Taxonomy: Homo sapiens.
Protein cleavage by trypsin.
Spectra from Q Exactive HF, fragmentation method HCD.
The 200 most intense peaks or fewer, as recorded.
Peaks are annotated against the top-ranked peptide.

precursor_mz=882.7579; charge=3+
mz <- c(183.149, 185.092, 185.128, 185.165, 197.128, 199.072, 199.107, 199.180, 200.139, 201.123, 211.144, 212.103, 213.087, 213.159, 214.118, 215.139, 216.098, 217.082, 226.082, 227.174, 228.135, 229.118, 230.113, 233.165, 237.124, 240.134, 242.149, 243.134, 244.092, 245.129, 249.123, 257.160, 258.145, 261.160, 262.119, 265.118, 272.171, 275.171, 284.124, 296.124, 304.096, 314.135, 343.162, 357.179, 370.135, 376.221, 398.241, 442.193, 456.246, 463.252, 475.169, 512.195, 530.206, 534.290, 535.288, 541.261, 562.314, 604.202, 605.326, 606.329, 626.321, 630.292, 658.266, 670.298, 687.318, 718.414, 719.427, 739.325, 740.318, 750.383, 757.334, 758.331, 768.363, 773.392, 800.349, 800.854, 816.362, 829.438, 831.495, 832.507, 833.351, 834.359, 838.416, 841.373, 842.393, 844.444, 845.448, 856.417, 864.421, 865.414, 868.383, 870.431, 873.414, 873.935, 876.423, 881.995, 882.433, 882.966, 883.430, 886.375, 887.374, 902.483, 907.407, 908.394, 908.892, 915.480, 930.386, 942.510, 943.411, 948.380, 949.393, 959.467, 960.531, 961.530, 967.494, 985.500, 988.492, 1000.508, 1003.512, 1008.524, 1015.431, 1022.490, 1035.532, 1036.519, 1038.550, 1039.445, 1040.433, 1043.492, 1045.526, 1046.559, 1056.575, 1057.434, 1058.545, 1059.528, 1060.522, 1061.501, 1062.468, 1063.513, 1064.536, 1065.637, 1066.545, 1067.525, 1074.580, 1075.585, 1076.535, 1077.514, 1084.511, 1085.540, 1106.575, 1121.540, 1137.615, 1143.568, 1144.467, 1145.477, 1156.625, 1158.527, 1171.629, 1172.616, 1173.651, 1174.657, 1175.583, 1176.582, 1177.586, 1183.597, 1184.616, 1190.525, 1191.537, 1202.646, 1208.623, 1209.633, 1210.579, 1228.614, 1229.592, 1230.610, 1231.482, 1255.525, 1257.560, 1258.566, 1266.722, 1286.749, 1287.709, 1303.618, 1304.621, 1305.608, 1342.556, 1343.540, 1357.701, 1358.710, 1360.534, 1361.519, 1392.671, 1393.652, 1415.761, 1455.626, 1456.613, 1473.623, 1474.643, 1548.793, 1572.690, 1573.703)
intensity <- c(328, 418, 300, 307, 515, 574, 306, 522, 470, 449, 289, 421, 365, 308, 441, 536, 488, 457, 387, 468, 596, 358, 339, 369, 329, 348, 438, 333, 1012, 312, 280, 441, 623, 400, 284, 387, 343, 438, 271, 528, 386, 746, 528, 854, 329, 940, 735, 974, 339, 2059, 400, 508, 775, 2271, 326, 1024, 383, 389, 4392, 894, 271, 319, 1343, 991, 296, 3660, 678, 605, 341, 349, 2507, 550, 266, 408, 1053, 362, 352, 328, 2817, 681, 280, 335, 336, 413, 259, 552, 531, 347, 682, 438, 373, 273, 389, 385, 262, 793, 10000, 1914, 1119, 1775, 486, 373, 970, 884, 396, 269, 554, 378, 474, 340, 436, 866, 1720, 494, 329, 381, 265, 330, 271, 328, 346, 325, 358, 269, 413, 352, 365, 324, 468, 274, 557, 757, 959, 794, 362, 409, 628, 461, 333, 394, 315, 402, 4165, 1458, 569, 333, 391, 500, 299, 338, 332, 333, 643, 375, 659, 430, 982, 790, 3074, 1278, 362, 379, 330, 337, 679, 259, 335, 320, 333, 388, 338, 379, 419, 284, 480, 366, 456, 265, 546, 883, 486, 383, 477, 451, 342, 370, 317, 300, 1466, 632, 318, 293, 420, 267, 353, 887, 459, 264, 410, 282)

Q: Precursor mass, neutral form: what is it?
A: The calculation (m/z − 1.00728) × 3 returns 2645.252 Da.

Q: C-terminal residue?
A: Lysine (K).

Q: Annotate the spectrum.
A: 605.33 [y6], 1074.58 [y10], 718.41 [y7], 1173.65 [y11], 831.50 [y8], 757.33 [b7], 534.29 [y5], 463.25 [y4], 886.38 [b8], 960.53 [y9], 1360.53 [b12], 1075.59 [y10 isotope], 658.27 [b6], 1174.66 [y11 isotope], 541.26 [internal PSEQV], 244.09 [internal NE], 442.19 [internal PSEQ], 376.22 [y3], 606.33 [y6 isotope], 1473.62 [b13], 1286.75 [y12], 357.18 [internal EQV], 530.21 [b5], 1057.43 [b10], 314.14 [b3], 1156.63 [y11-NH3], 258.15 [y2-NH3], 739.33 [b7-H2O], 228.14 [internal QV], 199.07 [b2-H2O], 1056.58 [y10-H2O], 758.33 [b7 isotope], 215.14 [internal EI-CO], 296.12 [b3-H2O], 343.16 [internal VNE], 199.18 [internal LI-CO], 512.20 [b5-H2O], 961.53 [y9 isotope], 216.10 [internal NE-CO], 887.37 [b8 isotope], 1231.48 [b11], 943.41 [b9], 200.14 [internal QV-CO], 227.17 [internal LI], 217.08 [b2], 201.12 [internal VE-CO], 214.12 [internal VN], 257.16 [y2-H2O], 275.17 [y2], 212.10 [internal TQ-H2O], 1415.76 [y13], 185.09 [internal PS], 1572.69 [b14], 226.08 [internal NE-H2O], 304.10 [internal C[+71.0371]E], 942.51 [y9-H2O], 868.38 [b8-H2O], 1040.43 [b10-NH3], 213.09 [internal DP], 229.12 [internal VE], 1456.61 [b13-NH3], 1039.45 [b10-H2O], 740.32 [b7-NH3], 230.11 [internal TQ], 456.25 [internal EIVN], 243.13 [internal EI], 535.29 [y5 isotope], 213.16 [internal IV], 185.17 [internal IV-CO], 185.13 [internal IA], 1573.70 [b14 isotope], 1455.63 [b13-H2O]

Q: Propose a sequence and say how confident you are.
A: TDPSEQVEGNC[+71.0371]EIVNELIAASTQK - 99%

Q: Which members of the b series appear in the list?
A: b2, b3, b5, b6, b7, b8, b9, b10, b11, b12, b13 and b14.

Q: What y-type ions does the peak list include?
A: y2, y3, y4, y5, y6, y7, y8, y9, y10, y11, y12 and y13.